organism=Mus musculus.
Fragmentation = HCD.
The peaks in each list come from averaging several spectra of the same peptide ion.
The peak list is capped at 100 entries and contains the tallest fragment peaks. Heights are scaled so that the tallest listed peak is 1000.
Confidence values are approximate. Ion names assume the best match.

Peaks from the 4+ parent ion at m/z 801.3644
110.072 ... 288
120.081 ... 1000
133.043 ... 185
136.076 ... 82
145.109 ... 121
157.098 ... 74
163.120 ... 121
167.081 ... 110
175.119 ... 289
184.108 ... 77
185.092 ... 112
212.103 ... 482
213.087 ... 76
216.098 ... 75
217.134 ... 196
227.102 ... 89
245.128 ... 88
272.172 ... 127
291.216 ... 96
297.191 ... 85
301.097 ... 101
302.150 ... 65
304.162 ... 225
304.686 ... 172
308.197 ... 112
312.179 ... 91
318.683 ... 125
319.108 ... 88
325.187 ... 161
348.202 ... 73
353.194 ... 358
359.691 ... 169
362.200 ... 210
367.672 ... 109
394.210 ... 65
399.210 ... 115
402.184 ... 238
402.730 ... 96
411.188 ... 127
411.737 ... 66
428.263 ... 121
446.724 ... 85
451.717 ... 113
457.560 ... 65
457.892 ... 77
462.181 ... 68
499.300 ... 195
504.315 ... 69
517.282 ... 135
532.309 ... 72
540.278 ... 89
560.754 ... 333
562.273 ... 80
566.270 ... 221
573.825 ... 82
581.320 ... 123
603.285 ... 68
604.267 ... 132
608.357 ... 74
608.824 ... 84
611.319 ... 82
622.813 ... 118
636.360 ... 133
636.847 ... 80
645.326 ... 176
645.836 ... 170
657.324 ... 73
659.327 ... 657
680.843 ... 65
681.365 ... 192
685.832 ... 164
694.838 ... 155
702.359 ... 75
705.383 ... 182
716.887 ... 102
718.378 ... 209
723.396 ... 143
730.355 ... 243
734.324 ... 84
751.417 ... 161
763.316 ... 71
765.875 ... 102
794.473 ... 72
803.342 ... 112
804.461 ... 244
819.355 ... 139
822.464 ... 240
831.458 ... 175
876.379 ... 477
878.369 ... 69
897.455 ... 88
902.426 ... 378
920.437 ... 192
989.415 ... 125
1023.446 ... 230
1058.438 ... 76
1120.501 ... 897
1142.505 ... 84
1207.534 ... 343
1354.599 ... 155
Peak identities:
ion	m/z
y1 +R	175.119
y2 +H	312.179
y3 +S	399.210
y4 +Y	562.273
y5 +P	659.327
y6 +C[Carbamidomethyl]	819.355
y7 +G	876.379
y8 +F	1023.446
y9 +P	1120.501
y9^2+	560.754
y10 +S	1207.534
y10^2+	604.267
y11 +F	1354.599
b5^2+	367.672
b6^2+ +S	411.188
b7 +V	920.437
b9^2+ +PN	566.270
b10^2+ +I	622.813
b12^2+ +SG	694.838
b13^2+ +A	730.355
b14^2+ +A	765.875
b3-H3PO4	428.263
b4-H3PO4	499.300
b5-H3PO4	636.360
b5-H3PO4^2+	318.683
b6-H3PO4	723.396
b6-H3PO4^2+	362.200
b6-H2O^2+	402.184
b7-H3PO4	822.464
b7-H2O	902.426
b7-H3PO4^2+	411.737
b7-H2O^2+	451.717
b9-H3PO4^2+	517.282
b10-H3PO4^2+	573.825
b11-H2O^2+	657.324
b12-H2O^2+	685.832
b13-H3PO4^2+	681.365
b14-H3PO4^2+	716.887
int(SP-CO)	157.098
int(SP-H2O)	167.081
int(PN-CO)	184.108
int(SP)	185.092
int(PN)	212.103
int(SGA)	216.098
int(PF-CO)	217.134
int(PF)	245.128
int(AC[Carbamidomethyl]S-H2O)	301.097
int(PFG)	302.150
int(AC[Carbamidomethyl]S)	319.108
int(PNI)	325.187
int(PFGC[Carbamidomethyl])	462.181
int(PNISGA)	540.278
imm H	110.072
imm F	120.081
imm C(cam)	133.043
imm Y	136.076
cleaved tag	145.109
Potential peptides:
1. [iTRAQ4plex]-TLS[Phospho]AHSVPNISGAAC[Carbamidomethyl]SAFSPFGC[Carbamidomethyl]PYSHR (fair)
2. [iTRAQ4plex]-T[Phospho]LSAHSVPNISGAAC[Carbamidomethyl]SAFSPFGC[Carbamidomethyl]PYSHR (speculative)
Organism: Mus musculus